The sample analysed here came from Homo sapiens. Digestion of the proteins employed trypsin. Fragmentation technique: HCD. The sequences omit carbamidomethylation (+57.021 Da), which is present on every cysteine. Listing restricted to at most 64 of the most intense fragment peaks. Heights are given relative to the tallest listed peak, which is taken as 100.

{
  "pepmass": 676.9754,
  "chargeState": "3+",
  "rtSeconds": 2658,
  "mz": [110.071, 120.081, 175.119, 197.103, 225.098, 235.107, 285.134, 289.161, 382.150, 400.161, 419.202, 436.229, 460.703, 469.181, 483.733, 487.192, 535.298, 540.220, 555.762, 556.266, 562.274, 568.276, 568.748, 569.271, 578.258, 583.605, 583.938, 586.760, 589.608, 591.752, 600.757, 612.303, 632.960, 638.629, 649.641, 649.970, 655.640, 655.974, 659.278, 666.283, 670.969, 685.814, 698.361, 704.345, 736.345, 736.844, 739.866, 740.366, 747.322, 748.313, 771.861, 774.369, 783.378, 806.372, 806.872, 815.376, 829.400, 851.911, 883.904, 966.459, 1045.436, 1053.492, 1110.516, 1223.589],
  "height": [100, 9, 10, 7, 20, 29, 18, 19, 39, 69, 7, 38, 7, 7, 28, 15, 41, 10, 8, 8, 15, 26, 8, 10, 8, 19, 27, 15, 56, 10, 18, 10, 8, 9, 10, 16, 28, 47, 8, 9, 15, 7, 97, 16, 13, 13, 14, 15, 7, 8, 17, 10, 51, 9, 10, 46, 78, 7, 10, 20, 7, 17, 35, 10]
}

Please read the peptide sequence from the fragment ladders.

The precursor, m/z 676.9754 with charge state 3+, has neutral mass 2027.904 Da.

Stepping through the y ions from the C-terminus, beginning from water plus a proton (19.018):
y1 175.119: +156.101 = R
y? 289.161: +114.042 = maybe N, or G + G
y? 436.229: +147.068 = F
y? 535.298: +99.069 = V
y? 698.361: +163.063 = Y
y? 829.400: +131.039 = M
y? 966.459: +137.059 = H
y? 1053.492: +87.033 = S
y? 1110.516: +57.024 = G
y? 1223.589: +113.073 = L/I
Difference between MH+ and the last y ion: 805.32 = a gap, left open

The b-ion series, read from the N-terminus, with a start of 1.007 (one proton):
b? 400.161: +399.154 = a gap, left open
b? 487.192: +87.031 = S
b? 659.278: +172.086 = a gap consistent with A + T

From b 659.278, y 1223.589 and the neutral mass: 147.05 = M(+15.99)

That gives <399.154>S<172.086>M(+15.99)LGSHMYVF<114.042>R; these steps do not settle the rest. Each L may be isoleucine.

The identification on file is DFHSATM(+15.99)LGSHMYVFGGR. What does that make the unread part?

399.154 = DFH (calculated 399.154)
172.086 = AT (calculated 172.085)
114.042 = GG (calculated 114.043)
The whole peptide comes to 2027.898 Da, against 2027.904 measured.

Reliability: high, 99%
Matched peaks:
| m/z | ion |
|---|---|
| 110.07 | immonium H |
| 120.08 | immonium F |
| 175.12 | y1 |
| 197.10 | int(HS-CO) |
| 225.10 | int(HS) |
| 235.11 | a2 |
| 285.13 | int(FH) |
| 289.16 | y3 |
| 382.15 | b3-H2O |
| 400.16 | b3 |
| 419.20 | y4-NH3 |
| 436.23 | y4 |
| 469.18 | b4-H2O |
| 483.73 | y8²⁺ |
| 487.19 | b4 |
| 535.30 | y5 |
| 540.22 | b5-H2O |
| 555.76 | y10²⁺ |
| 556.27 | y10²⁺ 13C |
| 589.61 | y16³⁺ |
| 591.75 | b11-H2O²⁺ |
| 600.76 | b11²⁺ |
| 612.30 | y11²⁺ |
| 638.63 | y17³⁺ |
| 655.64 | p-CH4SO³⁺ |
| 655.97 | p-CH4SO³⁺ 13C |
| 659.28 | b6 |
| 666.28 | b12²⁺ |
| 670.97 | p-H2O³⁺ |
| 685.81 | y12²⁺ |
| 698.36 | y6 |
| 704.35 | y13-CH4SO²⁺ |
| 736.35 | y13²⁺ |
| 736.84 | y13²⁺ 13C |
| 739.87 | y14-CH4SO²⁺ |
| 740.37 | y14-CH4SO²⁺ 13C |
| 771.86 | y14²⁺ |
| 783.38 | y15-CH4SO²⁺ |
| 806.37 | y15-H2O²⁺ |
| 806.87 | y15-NH3²⁺ |
| 815.38 | y15²⁺ |
| 829.40 | y7 |
| 851.91 | y16-CH4SO²⁺ |
| 883.90 | y16²⁺ |
| 966.46 | y8 |
| 1045.44 | b10-H2O |
| 1053.49 | y9 |
| 1110.52 | y10 |
| 1223.59 | y11 |